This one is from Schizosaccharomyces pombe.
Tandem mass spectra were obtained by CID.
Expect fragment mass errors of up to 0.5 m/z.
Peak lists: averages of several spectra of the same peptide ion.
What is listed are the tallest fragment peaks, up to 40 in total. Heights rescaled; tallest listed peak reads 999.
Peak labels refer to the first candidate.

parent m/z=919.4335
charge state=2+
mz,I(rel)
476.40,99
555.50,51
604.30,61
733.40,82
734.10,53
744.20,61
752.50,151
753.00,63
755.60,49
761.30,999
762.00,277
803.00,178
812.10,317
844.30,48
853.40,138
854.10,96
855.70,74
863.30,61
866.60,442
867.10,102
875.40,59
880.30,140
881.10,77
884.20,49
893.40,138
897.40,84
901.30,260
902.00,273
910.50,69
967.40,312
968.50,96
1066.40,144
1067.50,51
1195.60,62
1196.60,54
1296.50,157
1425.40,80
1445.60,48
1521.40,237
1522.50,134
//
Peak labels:
  604.30 y5
  733.40 y6
  880.30 y7
  967.40 y8
  1066.40 y9
  1195.60 y10
  1296.50 y11
  761.30 y13++
  812.10 y14++
  863.30 y7-NH3
  752.50 y13-H2O++
  803.00 y14-H2O++
  1445.60 b13-H2O
  744.20 a7
  853.40 b8-H2O or y15-H2O++
  910.50 precursor-H2O++
  968.50 y8 iso1
  1067.50 y9 iso1
  1196.60 y10 iso1
Suggested sequence: NTTPQTEVSM[Oxidation]EQTSLR, probability 0.99
Modified residues: oxidation on M10; Share of listed intensity explained: 54%; Bond coverage: 9 of 15; Species: Schizosaccharomyces pombe; Order not fixed by the main ion series: N1-T2, P4-Q5, Q12-R16